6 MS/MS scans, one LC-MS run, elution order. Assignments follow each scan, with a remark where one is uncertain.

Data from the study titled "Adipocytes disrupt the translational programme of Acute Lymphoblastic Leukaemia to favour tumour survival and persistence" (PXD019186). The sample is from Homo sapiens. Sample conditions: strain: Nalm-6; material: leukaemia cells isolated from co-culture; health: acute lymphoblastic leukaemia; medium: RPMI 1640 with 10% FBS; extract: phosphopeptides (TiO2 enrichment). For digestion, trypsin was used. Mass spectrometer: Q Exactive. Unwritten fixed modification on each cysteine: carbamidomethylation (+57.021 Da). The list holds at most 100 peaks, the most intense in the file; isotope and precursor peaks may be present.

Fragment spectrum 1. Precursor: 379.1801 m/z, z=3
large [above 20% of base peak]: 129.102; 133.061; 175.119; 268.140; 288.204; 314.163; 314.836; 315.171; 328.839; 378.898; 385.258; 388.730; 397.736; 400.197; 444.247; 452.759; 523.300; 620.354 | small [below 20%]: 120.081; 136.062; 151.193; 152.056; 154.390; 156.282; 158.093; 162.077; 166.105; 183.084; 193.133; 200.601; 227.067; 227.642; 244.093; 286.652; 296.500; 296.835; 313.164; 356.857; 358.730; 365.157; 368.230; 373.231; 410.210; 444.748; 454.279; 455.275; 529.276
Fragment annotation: 288.204 y_2, 175.119 y_1, 385.258 y_3, 400.197 b_3, 397.736 y_7-H3PO4^2, 454.279 y_4-H3PO4, 227.642 y_4-H3PO4^2, 244.093 b_2, 200.601 b_3^2, 193.133 y_3^2, 158.093 y_1-NH3, 368.230 y_3-NH3, 227.067 b_2-NH3
Peptide candidates:
1. DQRPSS(ph)PIR - firm, 98%

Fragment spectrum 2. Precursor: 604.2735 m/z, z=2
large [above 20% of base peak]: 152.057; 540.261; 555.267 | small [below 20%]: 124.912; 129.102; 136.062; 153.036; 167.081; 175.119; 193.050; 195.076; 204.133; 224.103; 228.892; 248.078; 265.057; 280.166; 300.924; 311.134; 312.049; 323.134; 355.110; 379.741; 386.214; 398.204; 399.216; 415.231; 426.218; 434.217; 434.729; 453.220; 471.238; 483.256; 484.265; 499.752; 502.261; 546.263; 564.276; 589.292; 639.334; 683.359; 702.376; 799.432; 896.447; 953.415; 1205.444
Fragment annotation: 799.432 y_8, 589.292 y_6, 415.231 y_4, 434.729 y_9-H3PO4^2, 502.261 y_5, 702.376 y_7, 311.134 b_4-H3PO4, 483.256 y_10-H3PO4^2, 398.204 y_4-NH3, 204.133 y_2, 129.102 y_1-H2O, 224.103 b_3-H2O
Peptide candidates:
1. SGPS(ph)PLSSPNGK - firm, 99%

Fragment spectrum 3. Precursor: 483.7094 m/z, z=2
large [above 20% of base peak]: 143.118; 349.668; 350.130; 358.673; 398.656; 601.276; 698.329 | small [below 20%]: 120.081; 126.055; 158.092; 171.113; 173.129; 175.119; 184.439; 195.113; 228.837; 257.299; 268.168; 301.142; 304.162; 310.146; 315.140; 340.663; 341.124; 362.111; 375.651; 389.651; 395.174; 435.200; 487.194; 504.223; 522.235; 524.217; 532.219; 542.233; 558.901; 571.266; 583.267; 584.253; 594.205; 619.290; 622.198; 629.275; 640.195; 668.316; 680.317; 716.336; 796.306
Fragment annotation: 398.656 y_6^2, 601.276 y_5-H3PO4, 349.668 y_6-H3PO4^2, 350.130 y_5^2, 143.118 a_2, 698.329 y_6-H3PO4, 504.223 y_4-H3PO4, 532.219 b_5, 175.119 y_1, 171.113 b_2, 435.200 y_3, 301.142 y_5-H3PO4^2, 389.651 y_6-H2O^2, 796.306 y_6, 195.113 internal-PP, 622.198 internal-PPS(ph)ME, 362.111 internal-PPS(ph), 304.162 y_2, 268.168 b_3, 341.124 y_5-H2O^2, 158.092 y_1-NH3
Peptide candidates:
1. GLPPS(ph)MER - firm, 99%

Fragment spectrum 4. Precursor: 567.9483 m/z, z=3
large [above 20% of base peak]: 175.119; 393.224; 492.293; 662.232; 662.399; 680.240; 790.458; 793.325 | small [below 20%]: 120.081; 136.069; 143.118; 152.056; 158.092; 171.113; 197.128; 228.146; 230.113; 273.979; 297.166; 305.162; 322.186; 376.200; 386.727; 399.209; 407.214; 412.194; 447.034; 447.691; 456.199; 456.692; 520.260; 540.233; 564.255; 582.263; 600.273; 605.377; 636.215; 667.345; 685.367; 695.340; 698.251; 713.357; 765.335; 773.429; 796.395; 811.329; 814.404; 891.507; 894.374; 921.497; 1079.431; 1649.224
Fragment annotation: 662.399 y_6, 492.293 y_4, 393.224 y_3, 790.458 y_7, 680.240 b_6-H2O, 793.325 b_7-H2O, 175.119 y_1, 773.429 y_7-NH3, 891.507 y_8, 894.374 b_8-H2O, 605.377 y_5, 322.186 y_2, 698.251 b_6, 600.273 b_6-H3PO4, 447.691 b_8-H2O^2, 120.081 immonium F, 143.118 internal-GI-CO, 305.162 y_2-NH3, 713.357 b_7-H3PO4, 412.194 b_4-H3PO4, 158.092 y_1-NH3, 230.113 internal-TQ, 540.233 b_10-H2O^2, 814.404 b_8-H3PO4, 228.146 b_2, 171.113 internal-GI, 811.329 b_7, 297.166 b_3-H3PO4, 376.200 y_3-NH3, 456.692 b_8^2
Peptide candidates:
1. RAS(ph)DTSLTQGIVAFR - firm, 98%

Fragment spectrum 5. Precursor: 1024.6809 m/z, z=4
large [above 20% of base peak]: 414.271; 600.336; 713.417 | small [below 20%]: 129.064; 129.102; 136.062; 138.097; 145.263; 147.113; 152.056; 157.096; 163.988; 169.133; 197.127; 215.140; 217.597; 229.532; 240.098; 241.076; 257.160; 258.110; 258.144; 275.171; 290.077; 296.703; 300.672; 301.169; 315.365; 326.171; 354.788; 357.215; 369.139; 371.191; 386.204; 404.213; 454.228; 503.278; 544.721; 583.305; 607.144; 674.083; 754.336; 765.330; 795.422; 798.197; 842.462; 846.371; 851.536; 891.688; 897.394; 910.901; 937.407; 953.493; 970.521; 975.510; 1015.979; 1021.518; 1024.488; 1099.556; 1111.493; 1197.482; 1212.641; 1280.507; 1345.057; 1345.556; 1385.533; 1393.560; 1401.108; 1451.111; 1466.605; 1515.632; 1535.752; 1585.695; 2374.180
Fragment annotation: 600.336 y_5, 713.417 y_6, 1099.556 y_9, 240.098 internal-EQ-H2O, 842.462 y_7, 258.110 internal-EQ, 129.102 y_1-H2O, 386.204 y_3-H2O, 275.171 y_2, 404.213 y_3, 257.160 y_2-H2O, 197.127 internal-PV, 910.901 y_15-H3PO4^2, 1393.560 b_25-H3PO4^2, 970.521 y_8, 300.672 y_5^2, 454.228 internal-PVEQ, 1212.641 y_10, 953.493 y_8-NH3, 326.171 internal-PVE, 503.278 y_4, 371.191 internal-IEQ, 583.305 y_5-NH3, 147.113 y_1, 937.407 b_17-NH3^2, 846.371 y_14-H3PO4^2, 357.215 y_6^2, 169.133 internal-PV-CO, 258.144 y_2-NH3
Peptide candidates:
1. LKNGFPHPEPDCNPSEAASEES(ph)NS(ph)EIEQEIPVEQK - tentative, 50%
2. LKNGFPHPEPDCNPSEAAS(ph)EES(ph)NSEIEQEIPVEQK - speculative, 10%
3. LKNGFPHPEPDCNPS(ph)EAASEES(ph)NSEIEQEIPVEQK - speculative, 10%
4. LKNGFPHPEPDCNPS(ph)EAAS(ph)EESNSEIEQEIPVEQK - speculative, 10%
5. something unlisted - speculative, 20%

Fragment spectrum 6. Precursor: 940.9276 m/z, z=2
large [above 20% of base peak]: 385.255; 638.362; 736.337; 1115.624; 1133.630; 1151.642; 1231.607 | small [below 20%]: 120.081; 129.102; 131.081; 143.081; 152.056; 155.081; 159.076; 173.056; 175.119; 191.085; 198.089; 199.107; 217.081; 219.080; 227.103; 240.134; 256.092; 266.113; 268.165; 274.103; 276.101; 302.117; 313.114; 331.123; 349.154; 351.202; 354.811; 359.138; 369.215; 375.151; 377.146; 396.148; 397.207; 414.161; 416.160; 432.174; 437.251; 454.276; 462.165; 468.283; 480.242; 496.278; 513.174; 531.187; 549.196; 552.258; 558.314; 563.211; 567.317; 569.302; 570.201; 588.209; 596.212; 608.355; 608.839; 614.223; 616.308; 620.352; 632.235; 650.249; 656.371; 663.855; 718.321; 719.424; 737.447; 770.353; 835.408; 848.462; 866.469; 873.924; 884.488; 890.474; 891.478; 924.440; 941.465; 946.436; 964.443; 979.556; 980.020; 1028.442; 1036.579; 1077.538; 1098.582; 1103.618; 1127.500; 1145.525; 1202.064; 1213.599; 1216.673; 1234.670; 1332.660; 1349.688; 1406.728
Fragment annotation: 1133.630 y_11-H3PO4, 638.362 y_6-H3PO4, 1231.607 y_11, 736.337 y_6, 385.255 y_3, 835.408 y_7, 866.469 y_8-H3PO4, 191.085 a_2, 219.080 b_2, 632.235 b_7-H2O, 496.278 internal-PGLEV, 175.119 y_1, 946.436 y_8-H2O, 397.207 internal-PGLE, 331.123 internal-GTGD, 274.103 internal-TGD, 616.308 y_11^2, 1234.670 y_12-H3PO4, 276.101 b_3, 1036.579 y_10-H3PO4, 531.187 b_6-H2O, 159.076 internal-GT, 650.249 b_7, 1406.728 y_14-H3PO4, 217.081 internal-DT, 1332.660 y_12, 416.160 b_5-H2O, 1213.599 y_11-H2O, 359.138 b_4-H2O, 1077.538 y_9, 549.196 b_6, 454.276 y_4-H3PO4, 155.081 internal-PG, 1127.500 b_12-H2O, 375.151 internal-TGDT, 718.321 y_6-H2O, 1145.525 b_12, 369.215 internal-TPGL, 377.146 b_4, 552.258 y_4, 567.317 y_11-H3PO4^2, 979.556 y_9-H3PO4, 256.092 internal-TGD-H2O, 964.443 y_8, 199.107 internal-TP, 1028.442 b_11-H2O, 131.081 internal-GT-CO, 268.165 internal-PGL, 173.056 internal-GD, 349.154 a_4
Peptide candidates:
1. SMGTGDTPGLEVPSS(ph)PLR - firm, 99%